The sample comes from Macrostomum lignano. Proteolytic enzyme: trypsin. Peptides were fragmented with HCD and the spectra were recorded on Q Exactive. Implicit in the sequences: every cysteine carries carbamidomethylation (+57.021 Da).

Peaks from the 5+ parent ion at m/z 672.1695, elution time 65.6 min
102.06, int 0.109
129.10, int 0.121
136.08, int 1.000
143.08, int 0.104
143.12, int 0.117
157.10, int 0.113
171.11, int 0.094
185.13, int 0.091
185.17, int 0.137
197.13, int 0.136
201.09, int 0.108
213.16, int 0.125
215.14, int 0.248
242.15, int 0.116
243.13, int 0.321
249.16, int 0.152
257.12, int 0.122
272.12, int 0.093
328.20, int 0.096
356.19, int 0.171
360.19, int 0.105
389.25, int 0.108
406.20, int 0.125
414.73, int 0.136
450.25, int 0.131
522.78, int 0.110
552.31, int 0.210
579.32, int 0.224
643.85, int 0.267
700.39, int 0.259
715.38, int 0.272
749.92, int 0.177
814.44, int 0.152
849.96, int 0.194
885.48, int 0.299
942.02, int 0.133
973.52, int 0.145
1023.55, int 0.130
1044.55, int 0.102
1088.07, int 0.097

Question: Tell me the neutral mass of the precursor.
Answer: From (m/z − 1.00728) × 5 we get 3355.811 Da.

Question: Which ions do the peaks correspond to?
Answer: {"102.06": "immonium E", "129.10": "a2", "136.08": "immonium Y", "143.08": "internal-AA", "143.12": "internal-AV-CO", "157.10": "b2", "171.11": "internal-AV", "185.13": "internal-LA", "185.17": "internal-VL-CO", "197.13": "internal-PV", "201.09": "internal-AE", "213.16": "internal-VL", "215.14": "internal-LE-CO", "242.15": "internal-AAV", "243.13": "internal-LE", "257.12": "internal-NAA", "272.12": "internal-AAE", "328.20": "a5", "356.19": "b5", "360.19": "internal-PVY", "389.25": "y3", "406.20": "internal-LEY", "522.78": "y10^2", "552.31": "b7", "579.32": "y11^2", "643.85": "y12^2", "700.39": "y13^2", "715.38": "b8", "749.92": "y14^2", "814.44": "y15^2", "849.96": "y16^2", "885.48": "y17^2", "942.02": "y18^2", "973.52": "y9", "1023.55": "y19^2", "1044.55": "y10", "1088.07": "y20^2"}

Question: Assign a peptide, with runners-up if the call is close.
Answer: VGAGAPVYLAAVLEYLAAEVLELAGNAARDNKK
Confidence: 99%

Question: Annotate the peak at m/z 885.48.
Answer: The signal at m/z 885.48 corresponds to y17^2, namely the last 17 residues (AAEVLELAGNAARDNKK), charge 2+.